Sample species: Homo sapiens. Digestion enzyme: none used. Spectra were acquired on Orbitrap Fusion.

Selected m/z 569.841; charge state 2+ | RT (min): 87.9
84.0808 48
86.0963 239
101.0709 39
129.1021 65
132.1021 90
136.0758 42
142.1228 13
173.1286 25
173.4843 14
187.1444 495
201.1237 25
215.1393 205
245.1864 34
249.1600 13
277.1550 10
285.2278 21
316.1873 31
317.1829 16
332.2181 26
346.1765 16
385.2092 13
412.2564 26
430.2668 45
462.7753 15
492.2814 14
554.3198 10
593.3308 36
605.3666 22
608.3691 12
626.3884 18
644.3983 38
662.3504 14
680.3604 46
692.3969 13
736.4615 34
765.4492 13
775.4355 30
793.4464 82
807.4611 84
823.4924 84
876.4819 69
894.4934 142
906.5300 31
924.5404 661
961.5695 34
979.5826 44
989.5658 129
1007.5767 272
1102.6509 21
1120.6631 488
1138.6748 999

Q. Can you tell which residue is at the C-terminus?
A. That is leucine or isoleucine (L/I).

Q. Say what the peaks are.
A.
- 132.1021: y1
- 245.1864: y2
- 332.2181: y3
- 608.3691: y5
- 736.4615: y6
- 823.4924: y7
- 924.5404: y8
- 462.7753: y8^2
- 215.1393: b2
- 316.1873: b3
- 644.3983: b6
- 807.4611: b7
- 894.4934: b8
- 1007.5767: b9
- 906.5300: y8-H2O
- 385.2092: b4-H2O
- 626.3884: b6-H2O
- 876.4819: b8-H2O
- 989.5658: b9-H2O
- 187.1444: a2
- 979.5826: a9
- 1138.6748: precursor
- 173.1286: internal SL-CO
- 201.1237: internal SL
- 249.1600: internal LY-CO
- 277.1550: internal LY
- 317.1829: internal TSK
- 430.2668: internal LTSK
- 492.2814: internal SKLY
- 84.0808: Imm-K-NH3
- 86.0963: Imm-L/I
- 136.0758: Imm-Y

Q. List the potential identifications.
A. TLTSKLYSLL, confident, 99%

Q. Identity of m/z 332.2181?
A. Assignment for m/z 332.2181: y3, i.e. the last 3 residues (SLL), charge 1+.

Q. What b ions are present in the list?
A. b2, b3, b6, b7, b8 and b9.

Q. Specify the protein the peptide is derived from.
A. Cytochrome b-c1 complex subunit 9 (UQCR10, Q9UDW1), residues 5 to 14.

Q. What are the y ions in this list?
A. y1, y2, y3, y5, y6, y7 and y8.